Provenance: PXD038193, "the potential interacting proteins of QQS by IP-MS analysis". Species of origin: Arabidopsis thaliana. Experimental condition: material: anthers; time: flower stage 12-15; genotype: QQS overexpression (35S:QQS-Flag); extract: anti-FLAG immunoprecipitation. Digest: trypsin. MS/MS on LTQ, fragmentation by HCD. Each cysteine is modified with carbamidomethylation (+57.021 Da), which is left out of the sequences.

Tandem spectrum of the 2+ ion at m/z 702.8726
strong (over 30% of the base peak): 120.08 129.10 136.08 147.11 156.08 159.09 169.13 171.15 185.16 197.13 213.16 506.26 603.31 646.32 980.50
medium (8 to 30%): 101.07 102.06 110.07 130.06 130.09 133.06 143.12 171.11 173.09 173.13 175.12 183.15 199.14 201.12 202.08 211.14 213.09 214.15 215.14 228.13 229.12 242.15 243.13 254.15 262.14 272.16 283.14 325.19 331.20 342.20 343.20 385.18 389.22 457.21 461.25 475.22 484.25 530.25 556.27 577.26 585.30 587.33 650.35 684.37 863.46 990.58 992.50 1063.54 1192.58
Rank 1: LVEAENVQDFIK
Est. probability: 99%
Modifications: none | Precursor error: +0.7 ppm | Matched intensity: 27% | Measured neutral mass: 1403.731 Da
Annotation: 101.07 is immonium Q; 102.06 is immonium E; 120.08 is immonium F; 129.10 is y1-H2O; 130.09 is y1-NH3; 147.11 is y1; 185.16 is a2; 213.16 is b2; 342.20 is b3; 646.32 is y11^2+; 650.35 is y5; 863.46 is y7; 992.50 is y8; 1063.54 is y9; 1192.58 is y10